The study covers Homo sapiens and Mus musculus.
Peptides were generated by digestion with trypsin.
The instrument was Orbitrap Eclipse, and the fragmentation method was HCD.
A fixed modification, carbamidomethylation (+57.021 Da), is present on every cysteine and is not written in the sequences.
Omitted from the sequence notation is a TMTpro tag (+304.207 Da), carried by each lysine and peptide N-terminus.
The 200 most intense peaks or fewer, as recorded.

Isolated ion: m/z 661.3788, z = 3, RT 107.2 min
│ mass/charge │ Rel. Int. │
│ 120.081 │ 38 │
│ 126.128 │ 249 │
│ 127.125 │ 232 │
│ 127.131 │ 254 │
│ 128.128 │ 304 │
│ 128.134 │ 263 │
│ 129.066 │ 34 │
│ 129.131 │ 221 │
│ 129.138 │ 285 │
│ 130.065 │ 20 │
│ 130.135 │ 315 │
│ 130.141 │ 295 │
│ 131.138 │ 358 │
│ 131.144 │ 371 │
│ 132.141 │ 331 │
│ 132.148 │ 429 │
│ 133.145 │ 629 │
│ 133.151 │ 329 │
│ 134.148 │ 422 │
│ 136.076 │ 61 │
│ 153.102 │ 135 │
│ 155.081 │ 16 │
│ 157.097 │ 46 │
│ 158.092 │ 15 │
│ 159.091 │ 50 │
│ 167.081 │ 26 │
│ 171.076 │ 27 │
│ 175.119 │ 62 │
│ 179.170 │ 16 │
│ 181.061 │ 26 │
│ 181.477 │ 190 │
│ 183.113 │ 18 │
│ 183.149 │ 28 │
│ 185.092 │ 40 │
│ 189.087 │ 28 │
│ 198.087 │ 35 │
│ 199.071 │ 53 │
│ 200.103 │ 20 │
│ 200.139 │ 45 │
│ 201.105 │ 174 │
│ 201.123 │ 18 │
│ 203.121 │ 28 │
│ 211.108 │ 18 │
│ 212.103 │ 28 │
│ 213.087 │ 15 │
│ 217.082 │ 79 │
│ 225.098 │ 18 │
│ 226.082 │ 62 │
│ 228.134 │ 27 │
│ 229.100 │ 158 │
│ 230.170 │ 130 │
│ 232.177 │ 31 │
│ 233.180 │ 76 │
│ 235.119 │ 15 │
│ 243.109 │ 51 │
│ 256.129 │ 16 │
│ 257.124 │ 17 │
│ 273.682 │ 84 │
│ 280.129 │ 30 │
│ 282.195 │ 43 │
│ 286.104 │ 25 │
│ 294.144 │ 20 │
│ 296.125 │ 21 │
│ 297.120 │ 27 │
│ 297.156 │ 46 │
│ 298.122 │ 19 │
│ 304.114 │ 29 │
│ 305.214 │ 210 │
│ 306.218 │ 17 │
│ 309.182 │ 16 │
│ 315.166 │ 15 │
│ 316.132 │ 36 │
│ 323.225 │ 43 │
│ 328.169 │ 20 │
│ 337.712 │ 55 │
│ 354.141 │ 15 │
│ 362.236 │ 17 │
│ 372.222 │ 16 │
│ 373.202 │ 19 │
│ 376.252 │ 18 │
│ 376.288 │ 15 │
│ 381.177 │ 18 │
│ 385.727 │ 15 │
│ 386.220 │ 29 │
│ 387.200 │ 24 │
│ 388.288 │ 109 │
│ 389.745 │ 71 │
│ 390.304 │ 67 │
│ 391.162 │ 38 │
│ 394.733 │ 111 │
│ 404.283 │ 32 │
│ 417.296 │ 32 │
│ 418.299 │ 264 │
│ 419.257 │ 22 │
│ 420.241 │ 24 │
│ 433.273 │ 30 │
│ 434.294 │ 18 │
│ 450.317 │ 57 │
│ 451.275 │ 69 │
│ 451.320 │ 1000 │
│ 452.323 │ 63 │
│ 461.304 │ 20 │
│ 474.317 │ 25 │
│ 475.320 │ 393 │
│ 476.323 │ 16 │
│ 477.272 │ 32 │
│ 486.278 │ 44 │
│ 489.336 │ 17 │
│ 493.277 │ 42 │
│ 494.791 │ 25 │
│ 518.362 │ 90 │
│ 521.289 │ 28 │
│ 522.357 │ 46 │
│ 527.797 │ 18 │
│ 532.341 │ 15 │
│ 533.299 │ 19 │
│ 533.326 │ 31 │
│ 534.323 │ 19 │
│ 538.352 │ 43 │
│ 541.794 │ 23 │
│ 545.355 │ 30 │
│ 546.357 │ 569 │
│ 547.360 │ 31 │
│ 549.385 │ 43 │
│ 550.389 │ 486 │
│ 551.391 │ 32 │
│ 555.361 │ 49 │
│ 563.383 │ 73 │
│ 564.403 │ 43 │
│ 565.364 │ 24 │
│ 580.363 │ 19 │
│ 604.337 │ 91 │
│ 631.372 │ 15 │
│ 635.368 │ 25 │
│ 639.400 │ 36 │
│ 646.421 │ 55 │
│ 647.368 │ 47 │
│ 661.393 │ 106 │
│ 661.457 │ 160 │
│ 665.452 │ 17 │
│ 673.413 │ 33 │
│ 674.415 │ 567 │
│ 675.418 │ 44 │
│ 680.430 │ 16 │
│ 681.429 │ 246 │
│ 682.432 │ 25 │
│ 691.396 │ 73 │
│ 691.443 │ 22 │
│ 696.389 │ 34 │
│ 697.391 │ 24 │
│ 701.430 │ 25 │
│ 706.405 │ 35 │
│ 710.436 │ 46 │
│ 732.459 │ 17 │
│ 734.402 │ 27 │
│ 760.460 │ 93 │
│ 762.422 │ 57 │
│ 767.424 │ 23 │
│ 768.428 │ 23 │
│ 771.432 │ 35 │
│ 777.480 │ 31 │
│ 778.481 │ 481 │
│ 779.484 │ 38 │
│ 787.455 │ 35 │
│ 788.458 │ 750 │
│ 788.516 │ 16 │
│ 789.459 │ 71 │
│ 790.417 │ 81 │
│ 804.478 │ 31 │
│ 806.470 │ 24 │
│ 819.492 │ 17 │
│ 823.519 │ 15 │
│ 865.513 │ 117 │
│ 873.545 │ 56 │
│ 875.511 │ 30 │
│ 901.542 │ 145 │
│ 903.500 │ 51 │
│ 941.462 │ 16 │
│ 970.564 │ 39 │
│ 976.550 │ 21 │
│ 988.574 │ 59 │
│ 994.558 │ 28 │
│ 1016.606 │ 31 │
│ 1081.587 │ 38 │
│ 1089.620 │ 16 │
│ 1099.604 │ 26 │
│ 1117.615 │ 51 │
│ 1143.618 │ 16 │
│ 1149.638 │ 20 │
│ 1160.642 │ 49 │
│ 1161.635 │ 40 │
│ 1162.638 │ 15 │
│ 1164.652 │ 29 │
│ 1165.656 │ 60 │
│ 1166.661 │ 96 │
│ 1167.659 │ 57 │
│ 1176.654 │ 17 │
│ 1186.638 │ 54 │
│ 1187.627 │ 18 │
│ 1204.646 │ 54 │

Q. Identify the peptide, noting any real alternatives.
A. LGAQNLSESPMVK (prob. 99%)

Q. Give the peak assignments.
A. 126.128 -> reporter, 127.125 -> reporter, 127.131 -> reporter, 128.128 -> reporter, 128.134 -> reporter, 129.066 -> GA internal, 129.131 -> reporter, 129.138 -> reporter, 130.135 -> reporter, 130.141 -> reporter, 131.138 -> reporter, 131.144 -> reporter, 132.141 -> reporter, 132.148 -> reporter, 133.145 -> reporter, 133.151 -> reporter, 134.148 -> reporter, 157.097 -> SP-28 internal, 167.081 -> SP-18 internal, 183.113 -> LS-18 internal, 185.092 -> SP internal, 189.087 -> SE-28 internal, 199.071 -> SE-18 internal, 200.103 -> AQ internal, 200.139 -> NL-28 internal, 201.105 -> PM-28 internal, 201.123 -> LS internal, 217.082 -> SE internal, 228.134 -> NL internal, 229.100 -> PM internal, 243.109 -> QN internal, 257.124 -> GAQ internal, 286.104 -> SES-18 internal, 297.156 -> NLS-18 internal, 298.122 -> SPM-18 internal, 304.114 -> SES internal, 305.214 -> whole tag, 306.218 -> whole tag isotope, 315.166 -> NLS internal, 316.132 -> SPM internal, 328.169 -> PMV internal, 389.745 -> y4(2+), 390.304 -> a1, 418.299 -> b1, 434.294 -> y1-17, 451.320 -> y1, 452.323 -> y1 isotope, 475.320 -> b2, 476.323 -> b2 isotope, 518.362 -> a3, 546.357 -> b3, 547.360 -> b3 isotope, 550.389 -> y2, 551.391 -> y2 isotope, 646.421 -> a4, 674.415 -> b4, 675.418 -> b4 isotope, 681.429 -> y3, 682.432 -> y3 isotope, 760.460 -> a5, 771.432 -> b5-17, 778.481 -> y4, 779.484 -> y4 isotope, 788.458 -> b5, 789.459 -> b5 isotope, 865.513 -> y5, 873.545 -> a6, 901.542 -> b6, 970.564 -> b7-18, 976.550 -> y6-18, 988.574 -> b7, 994.558 -> y6, 1081.587 -> y7, 1089.620 -> a8, 1099.604 -> b8-18, 1117.615 -> b8, 1176.654 -> y8-18, 1186.638 -> b9-18, 1204.646 -> b9

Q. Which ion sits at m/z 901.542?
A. m/z 901.542: b6, the first 6 residues (LGAQNL), charge 1+.

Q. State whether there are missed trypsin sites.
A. No missed cleavages.